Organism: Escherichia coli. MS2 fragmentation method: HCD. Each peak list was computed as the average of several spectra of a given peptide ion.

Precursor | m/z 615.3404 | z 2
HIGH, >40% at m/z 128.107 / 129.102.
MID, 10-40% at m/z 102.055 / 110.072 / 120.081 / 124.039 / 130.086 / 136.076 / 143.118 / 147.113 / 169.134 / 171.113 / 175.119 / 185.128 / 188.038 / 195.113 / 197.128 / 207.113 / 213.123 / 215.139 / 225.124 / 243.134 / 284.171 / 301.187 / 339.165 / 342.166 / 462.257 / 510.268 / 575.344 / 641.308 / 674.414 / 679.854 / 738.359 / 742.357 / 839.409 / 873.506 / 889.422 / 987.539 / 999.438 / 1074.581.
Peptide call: (ac)-LSNAQVIDVTK (0.99)
Modifications: acetylation on the N-terminus; Chemical formula: C53H92N14O19; Protein: Transcription elongation factor GreA (greA, P0A6W5); Position in protein: 69-79; Taxon: Escherichia coli; Order not fixed by the main ion series: A4-Q5, D8-T10
Peaks accounted for: y1 147.113, y4 462.257, y5 575.344, y6 674.414, y8 873.506, y9 987.539, y10 1074.581, b2 243.134, y1-H2O 129.102, y1-NH3 130.086, b2-H2O 225.124, b3-H2O 339.165, a1 128.107, a2 215.139